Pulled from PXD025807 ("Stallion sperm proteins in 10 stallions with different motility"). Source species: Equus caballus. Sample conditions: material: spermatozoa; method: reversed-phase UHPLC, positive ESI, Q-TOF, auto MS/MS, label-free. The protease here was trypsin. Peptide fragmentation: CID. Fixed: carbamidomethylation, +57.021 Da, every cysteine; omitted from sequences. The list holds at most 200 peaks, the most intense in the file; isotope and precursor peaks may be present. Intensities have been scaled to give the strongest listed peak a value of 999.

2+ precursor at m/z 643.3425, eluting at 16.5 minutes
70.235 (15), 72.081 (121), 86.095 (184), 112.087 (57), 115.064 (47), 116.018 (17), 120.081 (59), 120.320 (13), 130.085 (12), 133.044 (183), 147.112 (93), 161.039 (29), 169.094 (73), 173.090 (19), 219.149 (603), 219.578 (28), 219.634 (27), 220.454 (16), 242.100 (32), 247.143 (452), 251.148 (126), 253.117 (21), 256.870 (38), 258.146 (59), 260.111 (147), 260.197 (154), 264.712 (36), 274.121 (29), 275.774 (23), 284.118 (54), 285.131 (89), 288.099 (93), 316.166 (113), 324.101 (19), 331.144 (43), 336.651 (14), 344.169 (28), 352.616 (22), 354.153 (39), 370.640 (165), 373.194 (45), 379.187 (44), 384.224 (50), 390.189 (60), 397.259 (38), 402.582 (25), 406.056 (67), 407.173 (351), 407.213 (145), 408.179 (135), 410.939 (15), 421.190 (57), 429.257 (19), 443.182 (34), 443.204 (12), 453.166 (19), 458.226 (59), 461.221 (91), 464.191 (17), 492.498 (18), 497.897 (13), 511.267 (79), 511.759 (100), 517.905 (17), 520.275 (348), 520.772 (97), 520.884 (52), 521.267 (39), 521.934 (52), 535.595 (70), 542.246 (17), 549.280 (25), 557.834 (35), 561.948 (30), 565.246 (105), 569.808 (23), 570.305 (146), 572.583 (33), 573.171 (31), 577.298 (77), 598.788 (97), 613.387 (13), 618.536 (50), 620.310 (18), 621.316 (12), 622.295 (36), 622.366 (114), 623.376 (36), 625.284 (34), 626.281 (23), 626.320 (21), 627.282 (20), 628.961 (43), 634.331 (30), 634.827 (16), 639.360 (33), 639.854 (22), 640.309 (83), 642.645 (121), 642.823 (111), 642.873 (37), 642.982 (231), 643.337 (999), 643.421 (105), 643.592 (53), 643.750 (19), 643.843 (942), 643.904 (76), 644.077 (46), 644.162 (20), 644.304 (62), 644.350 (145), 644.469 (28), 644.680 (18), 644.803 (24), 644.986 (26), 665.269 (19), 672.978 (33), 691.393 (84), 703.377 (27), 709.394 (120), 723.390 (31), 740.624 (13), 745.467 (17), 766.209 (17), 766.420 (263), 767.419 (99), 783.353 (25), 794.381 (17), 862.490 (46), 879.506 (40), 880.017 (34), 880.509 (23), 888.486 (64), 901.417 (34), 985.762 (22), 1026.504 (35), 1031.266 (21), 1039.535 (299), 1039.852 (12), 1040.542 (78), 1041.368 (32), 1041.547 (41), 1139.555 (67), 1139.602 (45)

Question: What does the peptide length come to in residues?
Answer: Length: 11 residues.

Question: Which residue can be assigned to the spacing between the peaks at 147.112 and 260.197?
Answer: The separation is 113.085, consistent with leucine or isoleucine (L/I) at residue mass 113.084.

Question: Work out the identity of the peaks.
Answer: immonium V (72.081), immonium L/I (86.095), immonium F (120.081), y1-NH3 (130.085), immonium C(cam) (133.044), y1 (147.112), a2 (219.149), b2 (247.143), int(HL) (251.148), int(LGS) (258.146), y2 (260.197), int(CL) (274.121), int(CLG) (331.144), a3 (379.187), y3 (397.259), b3 (407.173), b3+i (408.179), y9-H2O²⁺ (511.267), y9-NH3²⁺ (511.759), y9²⁺ (520.275), y9²⁺+i (520.772), y10²⁺ (569.808), y5 (622.366), precursor-H2O²⁺ (634.331), precursor-H2O²⁺+i (634.827), precursor²⁺ (643.337), y6-H2O (691.393), y6 (709.394), y7 (766.420), y7+i (767.419), y8-NH3 (862.490), y8 (879.506), y8+i (880.509), y9 (1039.535), y9+i (1040.542), y9+2i (1041.547), b10 (1139.555)

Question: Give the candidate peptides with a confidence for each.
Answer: {"FVCLGSPQHLK": "99%"}

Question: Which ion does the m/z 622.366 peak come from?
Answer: mz=622.366; ion=y5; description=the last 5 residues (PQHLK), charge 1+

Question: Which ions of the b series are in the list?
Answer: b2, b3 and b10.

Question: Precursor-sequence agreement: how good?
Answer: Calc. m/z 643.3397, error +4.3 ppm.

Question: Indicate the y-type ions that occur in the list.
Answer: y1, y2, y3, y5, y6, y7, y8, y9 and y10.